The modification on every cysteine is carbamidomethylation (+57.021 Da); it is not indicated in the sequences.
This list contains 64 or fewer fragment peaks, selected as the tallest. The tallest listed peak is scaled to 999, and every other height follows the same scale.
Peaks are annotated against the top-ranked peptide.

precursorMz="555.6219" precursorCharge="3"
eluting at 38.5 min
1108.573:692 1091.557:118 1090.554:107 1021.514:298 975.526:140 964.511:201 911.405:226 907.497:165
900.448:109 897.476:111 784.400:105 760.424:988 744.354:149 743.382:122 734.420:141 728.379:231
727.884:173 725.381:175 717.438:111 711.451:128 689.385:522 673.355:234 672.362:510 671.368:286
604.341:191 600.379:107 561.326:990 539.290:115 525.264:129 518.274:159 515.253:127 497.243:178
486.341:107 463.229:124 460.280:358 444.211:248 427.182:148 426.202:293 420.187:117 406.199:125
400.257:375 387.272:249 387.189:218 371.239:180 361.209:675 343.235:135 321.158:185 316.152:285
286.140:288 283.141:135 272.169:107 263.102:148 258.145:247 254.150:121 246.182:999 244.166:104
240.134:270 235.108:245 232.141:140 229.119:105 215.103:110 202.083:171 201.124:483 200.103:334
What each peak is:
* 246.182 = y2
* 361.209 = y3
* 460.280 = y4
* 561.326 = y5
* 689.385 = y6
* 760.424 = y7
* 907.497 = y8
* 964.511 = y9
* 1108.573 = y11
* 286.140 = b3
* 387.189 = b4
* 444.211 = b5
* 671.368 = y6-H2O
* 672.362 = y6-NH3
* 1090.554 = y11-H2O
* 426.202 = b5-H2O
* 539.290 = b6-H2O
* 258.145 = a3
* 200.103 = int AQ
* 201.124 = int VT
* 202.083 = int SGG
* 215.103 = int VD
* 229.119 = int EV
* 316.152 = int TVD
* 1091.557 = y11-H2O iso1
Putative IDs:
* GEVTGISGGFAQTVDVK (prob. 99%)
Mods: none; Theoretical neutral mass: 1663.8417 Da; Error: +1.3 ppm; Bonds covered: 12 of 16; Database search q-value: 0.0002; Organism: Galleria mellonella; Order not fixed by the main ion series: G1-V3, S7-G8, V16-K17

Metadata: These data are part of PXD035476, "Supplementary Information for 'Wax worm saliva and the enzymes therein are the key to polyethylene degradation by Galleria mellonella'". Organism(s): Galleria mellonella. Sample conditions: material: saliva; time: larva; medium: beeswax. Protein cleavage by trypsin. Which instrument? Q Exactive HF.